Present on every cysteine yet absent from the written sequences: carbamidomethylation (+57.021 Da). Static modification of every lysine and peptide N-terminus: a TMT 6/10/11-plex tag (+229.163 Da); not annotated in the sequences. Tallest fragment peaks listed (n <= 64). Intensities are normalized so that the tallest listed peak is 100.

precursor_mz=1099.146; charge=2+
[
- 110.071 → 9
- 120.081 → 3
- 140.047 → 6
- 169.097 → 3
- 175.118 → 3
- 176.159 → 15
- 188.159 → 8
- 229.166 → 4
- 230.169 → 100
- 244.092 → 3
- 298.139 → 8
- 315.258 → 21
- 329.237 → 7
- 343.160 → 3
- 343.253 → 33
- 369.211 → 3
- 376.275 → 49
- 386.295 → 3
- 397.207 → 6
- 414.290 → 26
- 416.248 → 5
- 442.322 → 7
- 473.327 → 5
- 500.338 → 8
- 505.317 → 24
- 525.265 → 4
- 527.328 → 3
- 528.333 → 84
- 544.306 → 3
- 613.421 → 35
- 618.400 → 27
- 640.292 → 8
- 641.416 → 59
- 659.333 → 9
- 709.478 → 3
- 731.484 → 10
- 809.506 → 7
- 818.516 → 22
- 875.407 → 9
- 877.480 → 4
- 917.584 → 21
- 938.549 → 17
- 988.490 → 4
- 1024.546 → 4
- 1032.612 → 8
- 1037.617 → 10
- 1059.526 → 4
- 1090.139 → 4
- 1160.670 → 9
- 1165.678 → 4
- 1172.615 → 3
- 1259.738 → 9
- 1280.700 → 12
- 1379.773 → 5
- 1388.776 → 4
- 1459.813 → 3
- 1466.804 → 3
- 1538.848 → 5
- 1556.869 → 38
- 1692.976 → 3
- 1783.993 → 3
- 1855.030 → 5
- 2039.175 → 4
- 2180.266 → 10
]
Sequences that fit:
1. IANLPAEVQDVSLLEK: 99%
Chemical formula: C93[13C]8H171N21[15N]2O30; Share of listed intensity explained: 84%; Bond coverage: 15 of 15
Fragment ions: 376.28 = y1 | 505.32 = y2 | 618.40 = y3 | 731.48 = y4 | 818.52 = y5 | 917.58 = y6 | 1032.61 = y7 | 1160.67 = y8 | 1259.74 = y9 | 1388.78 = y10 | 1459.81 = y11 | 1556.87 = y12 | 1783.99 = y14 | 1855.03 = y15 | 343.25 = b1 | 414.29 = b2 | 528.33 = b3 | 641.42 = b4 | 809.51 = b6 | 938.55 = b7 | 1037.62 = b8 | 1165.68 = b9 | 1280.70 = b10 | 1379.77 = b11 | 1466.80 = b12 | 1692.98 = b14 | 1538.85 = y12-H2O | 315.26 = a1 | 386.30 = a2 | 500.34 = a3 | 613.42 = a4 | 1090.14 = prec-H2O²⁺ | 169.10 = int. PA | 244.09 = int. QD | 298.14 = int. PAE | 343.16 = int. VQD | 397.21 = int. PAEV | 525.27 = int. PAEVQ | 640.29 = int. PAEVQD | 230.17 = intact tag

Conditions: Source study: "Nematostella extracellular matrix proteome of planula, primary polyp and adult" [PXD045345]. Derived from Nematostella vectensis. Conditions of this sample: material: decellularized mesoglea (extracellular matrix). The digest was prepared with trypsin. Instrument of acquisition: Q Exactive.